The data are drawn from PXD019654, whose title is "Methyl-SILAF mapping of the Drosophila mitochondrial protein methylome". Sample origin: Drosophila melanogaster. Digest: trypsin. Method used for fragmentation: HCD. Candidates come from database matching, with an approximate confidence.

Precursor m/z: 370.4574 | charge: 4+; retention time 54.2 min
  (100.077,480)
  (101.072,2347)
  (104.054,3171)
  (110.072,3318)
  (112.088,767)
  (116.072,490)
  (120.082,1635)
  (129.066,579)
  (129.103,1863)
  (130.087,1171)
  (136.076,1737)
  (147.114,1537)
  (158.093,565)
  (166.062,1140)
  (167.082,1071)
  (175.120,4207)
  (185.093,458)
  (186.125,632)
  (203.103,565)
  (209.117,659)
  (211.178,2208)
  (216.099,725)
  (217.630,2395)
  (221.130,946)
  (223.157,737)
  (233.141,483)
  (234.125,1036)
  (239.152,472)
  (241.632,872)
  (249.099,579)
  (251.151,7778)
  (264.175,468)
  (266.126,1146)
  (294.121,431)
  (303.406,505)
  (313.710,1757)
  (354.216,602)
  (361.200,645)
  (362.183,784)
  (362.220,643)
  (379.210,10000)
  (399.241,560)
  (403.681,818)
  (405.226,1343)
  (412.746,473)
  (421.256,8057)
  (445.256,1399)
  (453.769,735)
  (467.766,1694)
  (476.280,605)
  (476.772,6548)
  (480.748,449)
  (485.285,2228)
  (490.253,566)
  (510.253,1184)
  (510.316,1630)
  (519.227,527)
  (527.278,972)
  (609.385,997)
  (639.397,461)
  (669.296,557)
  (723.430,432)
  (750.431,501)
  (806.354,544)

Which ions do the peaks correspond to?
mz,ion
175.120,y1 +R
186.125,y3^2 +PV
264.175,y4^2 +R
313.710,y5^2 +V
421.256,y7^2 +TN
485.285,y8^2 +Q
251.151,b2 +LH
379.210,b3 +Q
510.253,b4 +M
158.093,y1-NH3
354.216,y3-NH3
510.316,y4-NH3
609.385,y5-NH3
723.430,y6-NH3
362.220,y6-NH3^2
412.746,y7-NH3^2
476.280,y8-H2O^2
476.772,y8-NH3^2
233.141,b2-H2O
361.200,b3-H2O
362.183,b3-NH3
223.157,a2
216.099,int. TN
266.126,int. HQ
101.072,Imm-Q
104.054,Imm-M
110.072,Imm-H
112.088,Imm-R-NH3

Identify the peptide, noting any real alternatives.
- LHQMQTNVRPVR 99%

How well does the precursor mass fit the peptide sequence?
Calculated m/z: 370.4557; error: +4.7 ppm.

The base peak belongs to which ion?
You are looking at b3 at m/z 379.210, which corresponds to the first 3 residues (LHQ), charge 1+.

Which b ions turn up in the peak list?
b2, b3 and b4.